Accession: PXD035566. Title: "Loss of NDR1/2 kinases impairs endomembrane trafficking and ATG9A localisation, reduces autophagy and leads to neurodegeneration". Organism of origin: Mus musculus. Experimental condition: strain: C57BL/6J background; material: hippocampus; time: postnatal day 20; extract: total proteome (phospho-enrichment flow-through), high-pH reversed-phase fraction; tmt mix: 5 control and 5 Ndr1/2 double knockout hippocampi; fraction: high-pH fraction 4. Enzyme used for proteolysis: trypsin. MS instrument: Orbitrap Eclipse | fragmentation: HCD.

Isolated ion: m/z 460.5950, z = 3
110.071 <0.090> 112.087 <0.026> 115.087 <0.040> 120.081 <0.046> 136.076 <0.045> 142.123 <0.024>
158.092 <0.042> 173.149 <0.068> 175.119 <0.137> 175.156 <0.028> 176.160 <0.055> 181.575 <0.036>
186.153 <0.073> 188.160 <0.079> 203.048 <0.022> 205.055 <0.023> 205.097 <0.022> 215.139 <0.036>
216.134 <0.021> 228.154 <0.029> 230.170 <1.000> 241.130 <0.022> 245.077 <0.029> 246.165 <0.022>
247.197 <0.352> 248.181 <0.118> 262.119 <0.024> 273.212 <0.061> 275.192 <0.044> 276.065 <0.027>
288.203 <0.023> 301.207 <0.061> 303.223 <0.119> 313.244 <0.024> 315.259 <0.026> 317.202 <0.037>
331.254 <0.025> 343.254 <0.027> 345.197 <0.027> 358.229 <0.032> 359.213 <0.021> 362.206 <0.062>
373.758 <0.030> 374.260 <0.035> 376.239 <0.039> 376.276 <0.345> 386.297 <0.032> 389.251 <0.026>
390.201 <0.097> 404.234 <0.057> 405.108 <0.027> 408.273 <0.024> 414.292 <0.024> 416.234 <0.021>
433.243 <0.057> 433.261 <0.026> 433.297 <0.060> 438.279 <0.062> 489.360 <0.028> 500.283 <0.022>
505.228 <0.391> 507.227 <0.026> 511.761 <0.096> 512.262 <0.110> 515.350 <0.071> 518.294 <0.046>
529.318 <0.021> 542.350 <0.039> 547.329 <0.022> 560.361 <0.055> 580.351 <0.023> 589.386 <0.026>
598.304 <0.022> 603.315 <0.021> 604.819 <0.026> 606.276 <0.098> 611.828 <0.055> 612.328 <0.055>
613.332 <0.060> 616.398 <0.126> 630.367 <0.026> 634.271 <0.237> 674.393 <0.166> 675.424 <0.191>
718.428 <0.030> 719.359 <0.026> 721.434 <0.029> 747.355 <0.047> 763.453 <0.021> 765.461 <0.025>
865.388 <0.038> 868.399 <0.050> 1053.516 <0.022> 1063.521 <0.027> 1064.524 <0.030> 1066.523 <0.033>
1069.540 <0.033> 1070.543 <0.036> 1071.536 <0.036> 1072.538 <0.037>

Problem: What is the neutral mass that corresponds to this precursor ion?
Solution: The m/z less the proton mass (1.00728), all multiplied by 3, is 1378.763 Da.

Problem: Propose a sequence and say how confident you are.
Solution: (+229.16)-C(+57.02)DELTRK(+229.16)
Conf.: fairly confident, 95%

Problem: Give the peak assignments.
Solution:
y1: 376.276
y4^2+: 373.758
y5^2+: 438.279
b1: 390.201
b2: 505.228
b3: 634.271
b4: 747.355
y2-NH3: 515.350
y3-NH3: 616.398
a1: 362.206
a3: 606.276
a4: 719.359
ELTR internal: 500.283
Imm-R-NH3: 112.087
tag ion: 230.170

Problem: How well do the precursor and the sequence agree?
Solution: The calculated m/z comes out at 460.5954, for an error of -0.9 ppm.

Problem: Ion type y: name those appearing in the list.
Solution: y1, y4 and y5.